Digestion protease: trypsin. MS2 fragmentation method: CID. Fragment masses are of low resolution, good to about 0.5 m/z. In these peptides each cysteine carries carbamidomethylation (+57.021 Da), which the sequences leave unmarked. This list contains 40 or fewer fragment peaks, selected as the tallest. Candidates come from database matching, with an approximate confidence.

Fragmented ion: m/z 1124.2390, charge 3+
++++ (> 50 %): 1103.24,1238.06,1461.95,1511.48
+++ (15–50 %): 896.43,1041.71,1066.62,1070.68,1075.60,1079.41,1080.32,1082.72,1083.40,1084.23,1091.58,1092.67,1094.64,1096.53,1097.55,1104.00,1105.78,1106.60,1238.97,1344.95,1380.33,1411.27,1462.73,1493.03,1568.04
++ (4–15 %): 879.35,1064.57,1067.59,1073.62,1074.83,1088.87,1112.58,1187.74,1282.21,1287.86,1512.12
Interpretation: VHLVYANVTPEDILLKEELDSLAEEYPDR - 0.99
PTMs: none
Monoisotopic mass: 3369.6980 Da
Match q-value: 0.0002
Order taken from the database: V1-H2, E11-D20, S21-L22, P27-R29
Assignments: 879.35 -> y7 | 1079.41 -> y9 | 1187.74 -> y20^2 | 1238.06 -> y21^2 | 1287.86 -> y22^2 | 1344.95 -> y23^2 | 1380.33 -> y24^2 | 1461.95 -> y25^2 | 1511.48 -> y26^2 | 1568.04 -> y27^2 | 896.43 -> b8 | 1094.64 -> b10 | 1282.21 -> b23^2 | 1411.27 -> b25^2 | 1493.03 -> b26^2 | 1080.32 -> y9 13C